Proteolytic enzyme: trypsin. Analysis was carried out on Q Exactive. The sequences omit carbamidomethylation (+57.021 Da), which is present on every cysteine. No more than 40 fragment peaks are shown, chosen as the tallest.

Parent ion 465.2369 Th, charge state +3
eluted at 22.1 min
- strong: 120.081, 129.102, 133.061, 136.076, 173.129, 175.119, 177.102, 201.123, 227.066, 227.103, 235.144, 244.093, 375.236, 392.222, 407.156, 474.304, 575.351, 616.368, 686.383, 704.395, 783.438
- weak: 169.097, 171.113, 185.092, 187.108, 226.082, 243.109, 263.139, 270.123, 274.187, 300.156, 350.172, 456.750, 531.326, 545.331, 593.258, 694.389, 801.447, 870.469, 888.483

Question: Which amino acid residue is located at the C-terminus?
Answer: Arginine, symbol R.

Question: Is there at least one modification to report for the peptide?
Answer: Nope.

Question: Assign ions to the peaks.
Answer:
175.12,y(1)
274.19,y(2)
375.24,y(3)
474.30,y(4)
575.35,y(5)
704.40,y(6)
801.45,y(7)
888.48,y(8)
244.09,b(2)
407.16,b(3)
593.26,b(5)
686.38,y(6)-H2O
783.44,y(7)-H2O
392.22,y(7)-H2O^2
870.47,y(8)-H2O
226.08,b(2)-H2O
227.07,b(2)-NH3
169.10,internal-VS-H2O
173.13,internal-TV-CO
185.09,internal-SP
187.11,internal-VS
201.12,internal-TV
227.10,internal-PE
235.14,internal-YV-CO
263.14,internal-YV
350.17,internal-YVS
136.08,Y immonium

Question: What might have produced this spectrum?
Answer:
1. DQYVSPETVTVR [confident, 99%]

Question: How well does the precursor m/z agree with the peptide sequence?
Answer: Expected m/z 465.2368; deviation +0.3 ppm.

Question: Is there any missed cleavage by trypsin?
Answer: Zero missed sites.

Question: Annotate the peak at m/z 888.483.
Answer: mz=888.483; ion=y(8); description=the last 8 residues (SPETVTVR), charge 1+

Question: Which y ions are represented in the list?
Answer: y1, y2, y3, y4, y5, y6, y7 and y8.